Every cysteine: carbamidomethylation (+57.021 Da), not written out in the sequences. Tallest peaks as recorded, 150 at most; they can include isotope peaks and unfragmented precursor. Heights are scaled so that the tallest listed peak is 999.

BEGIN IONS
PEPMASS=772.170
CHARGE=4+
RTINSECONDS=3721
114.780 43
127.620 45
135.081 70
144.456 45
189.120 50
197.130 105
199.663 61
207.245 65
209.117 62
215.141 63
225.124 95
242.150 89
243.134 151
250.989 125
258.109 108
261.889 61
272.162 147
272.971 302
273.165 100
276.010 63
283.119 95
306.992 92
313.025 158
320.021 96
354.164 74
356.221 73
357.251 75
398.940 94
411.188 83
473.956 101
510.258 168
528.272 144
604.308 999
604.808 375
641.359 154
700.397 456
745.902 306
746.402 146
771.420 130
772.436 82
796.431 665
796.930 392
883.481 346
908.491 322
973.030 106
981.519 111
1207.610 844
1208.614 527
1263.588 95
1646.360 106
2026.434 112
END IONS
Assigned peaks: {"700.397": "y7", "908.491": "y9", "1207.610": "y12", "604.308": "y12++", "745.902": "y15++", "796.431": "y16++", "981.519": "y19++", "243.134": "b2", "528.272": "b5", "641.359": "b6", "883.481": "b8", "225.124": "b2-H2O", "354.164": "b3-H2O", "411.188": "b4-H2O", "510.258": "b5-H2O", "215.141": "a2", "242.150": "LQ internal", "258.109": "QE internal", "272.162": "LTG internal", "356.221": "ILE internal", "604.808": "y12++ 13C", "746.402": "y15++ 13C", "796.930": "y16++ 13C", "1208.614": "y12 13C"}
Call: ELEGVILELQEQLTGLIPSDHAPLAQGSK - fairly confident, 90%
Chemical formula: C136H225N35O46
Theoretical neutral mass: 3084.6343 Da
Intensity explained: 73%
Bond coverage: 10 of 28
Protein match: RUN domain-containing protein 3A (RUNDC3A, Q59EK9)
Protein positions: 306-334
Taxon: Homo sapiens
Measured neutral mass: 3084.651 Da

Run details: Biological source: Homo sapiens. The protease here was trypsin. Fragmentation | HCD.